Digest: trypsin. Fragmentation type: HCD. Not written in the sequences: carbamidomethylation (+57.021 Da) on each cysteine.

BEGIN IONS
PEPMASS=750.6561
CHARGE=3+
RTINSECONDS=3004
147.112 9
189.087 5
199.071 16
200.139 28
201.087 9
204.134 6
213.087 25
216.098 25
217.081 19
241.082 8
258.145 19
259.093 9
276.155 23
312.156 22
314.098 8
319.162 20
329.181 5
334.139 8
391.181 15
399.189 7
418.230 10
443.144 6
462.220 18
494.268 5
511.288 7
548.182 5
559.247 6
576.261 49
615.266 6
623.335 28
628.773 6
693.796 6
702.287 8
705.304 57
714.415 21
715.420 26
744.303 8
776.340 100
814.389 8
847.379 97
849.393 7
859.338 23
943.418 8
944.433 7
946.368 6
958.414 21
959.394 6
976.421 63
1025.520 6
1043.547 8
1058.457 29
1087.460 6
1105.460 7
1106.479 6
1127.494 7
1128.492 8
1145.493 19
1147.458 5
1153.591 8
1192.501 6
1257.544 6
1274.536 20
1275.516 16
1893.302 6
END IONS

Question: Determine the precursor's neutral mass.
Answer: The value is 2248.946 Da, the product of (m/z − 1.00728) and 3.

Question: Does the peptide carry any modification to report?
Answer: The answer is no.

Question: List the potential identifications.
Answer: AKPDVSSEEDSEEAAENADEK
ID confidence: firm, 99%
Also possible: none close

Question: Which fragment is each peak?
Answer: 776.340 -> y7; 847.379 -> y8; 976.421 -> y9; 705.304 -> y6; 576.261 -> y5; 1058.457 -> b10; 200.139 -> b2; 213.087 -> internal-PD; 276.155 -> y2; 312.156 -> internal-PDV; 958.414 -> y9-H2O; 1274.536 -> b12; 217.081 -> internal-SE; 1145.493 -> b11; 258.145 -> y2-H2O; 462.220 -> y4; 199.071 -> internal-SE-H2O; 391.181 -> y3; 201.087 -> internal-EA; 147.112 -> y1; 259.093 -> internal-EE; 814.389 -> b8; 241.082 -> internal-EE-H2O; 1128.492 -> b11-H2O iso1; 702.287 -> b13^2+; 399.189 -> b8-NH3^2+; 511.288 -> b5; 1105.460 -> y10; 1127.494 -> b11-H2O; 1192.501 -> y11; 1087.460 -> y10-H2O; 959.394 -> y9-NH3; 628.773 -> b12-H2O^2+; 494.268 -> b5-NH3; 189.087 -> internal-SE-CO